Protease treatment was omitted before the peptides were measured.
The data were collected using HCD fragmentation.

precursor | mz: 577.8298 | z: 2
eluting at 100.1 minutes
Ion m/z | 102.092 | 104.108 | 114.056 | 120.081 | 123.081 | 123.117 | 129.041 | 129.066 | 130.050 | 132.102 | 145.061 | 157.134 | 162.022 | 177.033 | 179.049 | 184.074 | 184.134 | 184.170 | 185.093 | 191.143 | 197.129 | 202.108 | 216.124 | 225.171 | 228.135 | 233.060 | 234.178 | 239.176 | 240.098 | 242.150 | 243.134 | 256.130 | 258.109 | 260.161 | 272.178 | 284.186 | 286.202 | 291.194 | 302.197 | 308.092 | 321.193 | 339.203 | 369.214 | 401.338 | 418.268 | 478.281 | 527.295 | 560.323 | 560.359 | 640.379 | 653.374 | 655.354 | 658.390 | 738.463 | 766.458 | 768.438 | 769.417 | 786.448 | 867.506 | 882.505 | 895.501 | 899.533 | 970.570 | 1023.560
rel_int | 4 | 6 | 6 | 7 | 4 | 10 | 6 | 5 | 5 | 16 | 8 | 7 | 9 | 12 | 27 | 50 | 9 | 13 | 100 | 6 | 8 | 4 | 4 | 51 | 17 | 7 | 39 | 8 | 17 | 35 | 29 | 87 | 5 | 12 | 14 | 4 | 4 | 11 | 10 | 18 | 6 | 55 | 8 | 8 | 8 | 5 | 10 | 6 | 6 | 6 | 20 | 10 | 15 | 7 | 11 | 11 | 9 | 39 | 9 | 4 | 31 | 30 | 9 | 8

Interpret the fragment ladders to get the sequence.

With m/z 577.8298 and charge 2+, the precursor has a neutral mass of 1153.645 Da.

y ladder, read from the C-terminal end, beginning with water plus a proton (19.018):
y1 132.102: +113.084 = L/I
y2 260.161: +128.059 = Q
y 658.390: +398.229 = a gap (residues unknown)
y 786.448: +128.058 = Q
y 899.533: +113.085 = L/I
y 970.570: +71.037 = A
Subtract the last y ion from the whole peptide (MH+): 184.08 = possibly P + S

b series from the N-terminal end, starting value H+ (1.007):
b1 114.056: +113.049 = A with the terminal +42.01
b2 185.093: +71.037 = A
b3 256.130: +71.037 = A
b4 369.214: +113.084 = L/I
b6 653.374: +284.160 = possibly Q + R
b7 766.458: +113.084 = L/I
b8 895.501: +129.043 = E
b9 1023.560: +128.059 = Q
Last b -> MH+ - H2O (whole peptide): 113.08 = L/I

b 653.374 plus y 658.390 differs from the neutral mass plus two protons by 156.10 = R

(ac)-AAALQRIEQL is the matched peptide, and its calculated mass is 1153.646 Da. Caveat: nothing in these steps tells L from I.

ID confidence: 0.99
Assignments: 114.056 b1 | 132.102 y1 | 185.093 b2 | 228.135 a3 | 240.098 EQ-H2O internal | 242.150 y2-H2O | 243.134 y2-NH3 | 256.130 b3 | 258.109 EQ internal | 260.161 y2 | 369.214 b4 | 527.295 QRIE internal | 640.379 y5-H2O | 653.374 b6 | 658.390 y5 | 738.463 a7 | 766.458 b7 | 768.438 y6-H2O | 769.417 y6-NH3 | 786.448 y6 | 867.506 a8 | 882.505 y7-NH3 | 895.501 b8 | 899.533 y7 | 970.570 y8 | 1023.560 b9